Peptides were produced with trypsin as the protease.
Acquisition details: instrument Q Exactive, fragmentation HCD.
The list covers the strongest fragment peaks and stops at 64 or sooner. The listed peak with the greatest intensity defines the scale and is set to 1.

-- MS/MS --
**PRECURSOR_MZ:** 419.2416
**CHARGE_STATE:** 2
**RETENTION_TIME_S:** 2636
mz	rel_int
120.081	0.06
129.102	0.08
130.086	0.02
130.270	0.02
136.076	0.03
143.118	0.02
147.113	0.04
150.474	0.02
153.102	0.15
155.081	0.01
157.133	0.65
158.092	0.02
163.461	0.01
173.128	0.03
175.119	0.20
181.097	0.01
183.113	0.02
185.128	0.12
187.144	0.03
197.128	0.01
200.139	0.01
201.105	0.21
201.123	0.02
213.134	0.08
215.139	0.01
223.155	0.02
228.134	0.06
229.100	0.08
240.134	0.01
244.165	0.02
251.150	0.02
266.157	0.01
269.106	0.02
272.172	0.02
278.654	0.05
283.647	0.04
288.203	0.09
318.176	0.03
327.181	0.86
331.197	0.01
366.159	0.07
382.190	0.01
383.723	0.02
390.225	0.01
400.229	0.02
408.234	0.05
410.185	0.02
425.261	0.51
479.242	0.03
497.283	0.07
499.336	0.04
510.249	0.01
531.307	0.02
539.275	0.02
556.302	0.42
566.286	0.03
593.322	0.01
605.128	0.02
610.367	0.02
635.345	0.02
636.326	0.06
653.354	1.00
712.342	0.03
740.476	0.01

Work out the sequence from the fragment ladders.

In neutral form, the 2+ precursor at m/z 419.2416 has a mass of 836.469 Da.

y ladder, read from the C-terminal end, beginning with water plus a proton (19.018):
y1 175.119: +156.101 = R
y2 288.203: +113.084 = L/I
y3 425.261: +137.058 = H
y4 556.302: +131.041 = M
y5 653.354: +97.052 = P
From the final y ion to the full peptide (MH+): 184.12 = a gap that could be A + L/I

From these steps alone: {184.12}PMHLR. Each L may be isoleucine.

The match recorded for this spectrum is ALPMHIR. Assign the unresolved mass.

Gap 184.12 -> AL (184.121)
The peptide's calculated mass is 836.469 Da.

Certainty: 0.99
Annotation: 157.13 (a2), 158.09 (y1-17), 175.12 (y1), 185.13 (b2), 201.11 (internal PM-28), 223.16 (internal HI-28), 229.10 (internal PM), 251.15 (internal HI), 269.11 (internal MH), 278.65 (y4(2+)), 288.20 (y2), 327.18 (y5(2+)), 366.16 (internal PMH), 382.19 (internal MHI), 383.72 (y6(2+)), 408.23 (y3-17), 425.26 (y3), 479.24 (internal LPMH), 539.28 (y4-17), 556.30 (y4), 636.33 (y5-17), 653.35 (y5)